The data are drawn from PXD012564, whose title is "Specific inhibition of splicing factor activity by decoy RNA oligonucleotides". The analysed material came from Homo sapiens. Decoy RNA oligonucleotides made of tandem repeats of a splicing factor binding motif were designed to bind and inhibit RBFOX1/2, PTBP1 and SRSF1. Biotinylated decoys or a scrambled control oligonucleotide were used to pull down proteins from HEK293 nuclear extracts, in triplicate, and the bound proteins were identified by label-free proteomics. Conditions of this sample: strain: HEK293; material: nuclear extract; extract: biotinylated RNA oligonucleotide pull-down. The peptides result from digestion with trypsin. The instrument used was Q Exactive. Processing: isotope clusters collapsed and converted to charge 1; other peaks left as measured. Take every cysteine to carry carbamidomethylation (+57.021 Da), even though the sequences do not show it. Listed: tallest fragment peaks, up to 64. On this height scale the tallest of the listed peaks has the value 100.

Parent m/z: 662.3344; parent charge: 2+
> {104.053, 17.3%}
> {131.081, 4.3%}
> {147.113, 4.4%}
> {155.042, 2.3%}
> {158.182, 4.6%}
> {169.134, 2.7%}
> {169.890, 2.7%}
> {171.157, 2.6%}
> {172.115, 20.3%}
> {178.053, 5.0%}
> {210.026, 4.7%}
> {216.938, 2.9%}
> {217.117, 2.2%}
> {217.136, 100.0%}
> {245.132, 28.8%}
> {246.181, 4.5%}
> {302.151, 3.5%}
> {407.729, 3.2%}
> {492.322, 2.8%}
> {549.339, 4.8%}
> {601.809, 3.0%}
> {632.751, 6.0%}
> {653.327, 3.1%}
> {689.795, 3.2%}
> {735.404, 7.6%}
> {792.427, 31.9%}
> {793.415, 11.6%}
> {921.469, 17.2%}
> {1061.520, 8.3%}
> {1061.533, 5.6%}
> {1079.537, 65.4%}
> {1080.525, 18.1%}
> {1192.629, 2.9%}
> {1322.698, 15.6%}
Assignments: 104.053 [imm. M], 147.113 [y1], 217.136 [a2], 245.132 [b2], 246.181 [y2], 302.151 [b3], 492.322 [y4], 549.339 [y5], 653.327 [prec-H2O²⁺], 735.404 [y7], 792.427 [y8], 921.469 [y9], 1061.520 [y11-H2O], 1079.537 [y11], 1192.629 [y12]
Sequence: MLGTEGGEGFVVK (confidence 99%)
Modifications: none
Formula: C58H94N14O19S
Bond coverage: 10 of 12
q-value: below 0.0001
From protein: Heterogeneous nuclear ribonucleoprotein H (HNRNPH1, P31943)
Species: Homo sapiens
Order not shown by the fragments: G7-E8, F10-V11